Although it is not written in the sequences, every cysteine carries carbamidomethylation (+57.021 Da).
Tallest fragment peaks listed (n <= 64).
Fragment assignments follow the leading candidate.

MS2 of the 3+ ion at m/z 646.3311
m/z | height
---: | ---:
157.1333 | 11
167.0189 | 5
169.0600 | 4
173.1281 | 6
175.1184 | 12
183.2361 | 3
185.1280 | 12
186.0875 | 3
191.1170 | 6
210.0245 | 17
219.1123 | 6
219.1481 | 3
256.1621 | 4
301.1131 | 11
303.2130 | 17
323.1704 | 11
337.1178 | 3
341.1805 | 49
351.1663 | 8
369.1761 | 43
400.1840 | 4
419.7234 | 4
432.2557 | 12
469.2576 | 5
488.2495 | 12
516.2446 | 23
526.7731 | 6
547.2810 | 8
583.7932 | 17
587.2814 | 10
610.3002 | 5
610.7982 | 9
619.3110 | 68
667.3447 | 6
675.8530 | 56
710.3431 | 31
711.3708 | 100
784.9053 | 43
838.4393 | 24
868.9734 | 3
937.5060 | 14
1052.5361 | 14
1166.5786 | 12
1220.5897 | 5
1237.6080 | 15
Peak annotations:
175.1184 → y1 +R
303.2130 → y2 +K
432.2557 → y3 +E
547.2810 → y4 +D
710.3431 → y5 +Y
838.4393 → y6 +K
419.7234 → y6^2
937.5060 → y7 +V
469.2576 → y7^2
1052.5361 → y8 +D
526.7731 → y8^2
1166.5786 → y9 +N
583.7932 → y9^2
1237.6080 → y10 +A
619.3110 → y10^2
675.8530 → y11^2 +I
711.3708 → y12^2 +A
784.9053 → y13^2 +F
169.0600 → b2 +(-17.03)-QG
369.1761 → b4 +SL
516.2446 → b5 +F
587.2814 → b6 +A
1220.5897 → y10-NH3
610.3002 → y10-H2O^2
610.7982 → y10-NH3^2
667.3447 → y11-NH3^2
351.1663 → b4-H2O
341.1805 → a4
488.2495 → a5
157.1333 → int(AI-CO)
185.1280 → int(AI)
186.0875 → int(AN)
191.1170 → int(FA-CO)
219.1123 → int(FA)
301.1131 → int(AND)
400.1840 → int(ANDV)
Candidate sequences:
  (-17.03)-QGSLFAIANDVKYDEKR, 0.99
Calculated monoisotopic mass: 1935.9690 Da
Precursor error: +1.3 ppm
Intensity explained: 93%
Precursor neutral mass: 1935.971 Da
Stretches of unproven order: Q1-G2, S3-L4

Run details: The study covers Leishmania tarentolae and Trypanosoma cruzi cruzi. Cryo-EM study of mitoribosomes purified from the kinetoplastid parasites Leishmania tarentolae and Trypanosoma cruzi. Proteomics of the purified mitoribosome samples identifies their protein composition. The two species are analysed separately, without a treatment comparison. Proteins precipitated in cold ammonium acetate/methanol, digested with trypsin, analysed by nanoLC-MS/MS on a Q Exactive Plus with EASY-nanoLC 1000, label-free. Protease for the digest: trypsin.